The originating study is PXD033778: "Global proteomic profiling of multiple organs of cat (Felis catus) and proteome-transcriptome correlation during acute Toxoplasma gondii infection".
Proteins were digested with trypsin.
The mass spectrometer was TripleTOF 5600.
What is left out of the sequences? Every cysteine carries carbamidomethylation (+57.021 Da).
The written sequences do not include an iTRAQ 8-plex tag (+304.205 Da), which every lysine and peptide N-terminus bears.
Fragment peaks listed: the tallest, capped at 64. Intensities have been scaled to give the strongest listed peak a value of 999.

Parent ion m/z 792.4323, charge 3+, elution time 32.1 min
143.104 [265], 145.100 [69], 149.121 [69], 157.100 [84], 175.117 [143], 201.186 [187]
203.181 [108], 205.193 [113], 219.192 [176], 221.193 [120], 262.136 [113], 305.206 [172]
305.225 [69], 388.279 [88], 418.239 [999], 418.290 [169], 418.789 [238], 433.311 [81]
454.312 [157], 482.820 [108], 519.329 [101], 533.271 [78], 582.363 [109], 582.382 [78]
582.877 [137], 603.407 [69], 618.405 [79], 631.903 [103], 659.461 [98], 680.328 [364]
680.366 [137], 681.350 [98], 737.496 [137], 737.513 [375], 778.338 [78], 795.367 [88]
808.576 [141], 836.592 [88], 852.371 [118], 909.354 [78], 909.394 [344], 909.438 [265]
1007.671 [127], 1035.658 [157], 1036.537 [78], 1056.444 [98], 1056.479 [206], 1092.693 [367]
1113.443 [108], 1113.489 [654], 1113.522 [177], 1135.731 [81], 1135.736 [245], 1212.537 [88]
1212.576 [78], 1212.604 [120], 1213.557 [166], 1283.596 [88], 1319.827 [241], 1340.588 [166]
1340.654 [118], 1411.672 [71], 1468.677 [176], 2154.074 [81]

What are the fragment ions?
y1+ = 175.12, y4+ = 418.24, y5+ = 533.27, y6+ = 680.33, y7+ = 795.37, y8+ = 852.37, y9+ = 909.39, y10+ = 1056.48, y11+ = 1113.49, y12+ = 1212.58, y13+ = 1283.60, y15+ = 1411.67, y16+ = 1468.68, b1+ = 737.51, b2+ = 836.59, b2++ = 418.79, b3++ = 454.31, b4++ = 482.82, b5+ = 1035.66, b6+ = 1092.69, b7++ = 582.36, b8++ = 631.90, b9+ = 1319.83, y7-NH3+ = 778.34, a2+ = 808.58, a5+ = 1007.67

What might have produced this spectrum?
1. KVAGAGAVGFGGDFDGVSR: very high

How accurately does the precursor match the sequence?
Taking 792.4358 as the calculated m/z, the error equals -4.4 ppm.

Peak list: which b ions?
b1, b2, b3, b4, b5, b6, b7, b8 and b9.

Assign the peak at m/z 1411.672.
The ion y15+ gives the peak at m/z 1411.672; it corresponds to the last 15 residues (AGAVGFGGDFDGVSR), charge 1+.